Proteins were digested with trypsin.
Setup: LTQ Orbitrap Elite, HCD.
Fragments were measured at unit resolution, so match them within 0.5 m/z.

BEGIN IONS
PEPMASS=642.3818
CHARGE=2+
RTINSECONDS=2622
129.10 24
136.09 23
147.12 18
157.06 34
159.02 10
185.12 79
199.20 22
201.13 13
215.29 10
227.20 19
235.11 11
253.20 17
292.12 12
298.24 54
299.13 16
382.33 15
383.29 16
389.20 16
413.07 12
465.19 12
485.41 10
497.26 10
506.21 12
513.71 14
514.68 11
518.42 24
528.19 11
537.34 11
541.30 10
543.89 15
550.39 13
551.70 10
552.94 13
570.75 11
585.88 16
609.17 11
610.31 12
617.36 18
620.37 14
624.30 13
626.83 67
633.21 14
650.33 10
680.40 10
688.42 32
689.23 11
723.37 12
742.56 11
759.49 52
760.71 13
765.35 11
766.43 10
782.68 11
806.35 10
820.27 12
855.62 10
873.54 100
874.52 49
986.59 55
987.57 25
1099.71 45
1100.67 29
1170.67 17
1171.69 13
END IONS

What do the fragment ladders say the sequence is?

Since the precursor at m/z 642.3818 has charge 2+, its neutral mass is 1282.749 Da.

From a start of water plus a proton (19.018), the y ions read from the C-terminal end:
y1 147.12: +128.10 = K/Q
y3 389.20: +242.08 = maybe E + L/I, or K/Q + N; order not shown
y4 518.42: +129.22 = E
y5 617.36: +98.94 = V
y6 688.42: +71.06 = A
y7 759.49: +71.07 = A
y8 873.54: +114.05 = N
y9 986.59: +113.05 = L/I
y10 1099.71: +113.12 = L/I
y11 1170.67: +70.96 = A
Between the last y ion and the whole peptide (MH+): 113.09 = L/I

In the b series, reading runs from the N-terminus and begins at a proton (1.007):
b2 185.12: +184.11 = maybe A + L/I, or P + S; order not shown
b3 298.24: +113.12 = L/I

Sequence with mass gaps: LALLNAAVE<242.08>(K/Q). Each L may be isoleucine.

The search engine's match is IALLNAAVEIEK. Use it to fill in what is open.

The gap of 242.08 is IE, calculated 242.127.
Its calculated mass is 1282.750 Da, and the precursor gives 1282.749.

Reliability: confident
Assignments:
y1-H2O	129.10
y1	147.12
a2	157.06
b2	185.12
b3	298.24
a4	383.29
y3	389.20
y4	518.42
y10^2	550.39
y11^2	585.88
y5	617.36
b7-NH3	650.33
y6	688.42
y6+i	689.23
y7	759.49
y8	873.54
y8+i	874.52
y9	986.59
y9+i	987.57
y10	1099.71
y10+i	1100.67
y11	1170.67
y11+i	1171.69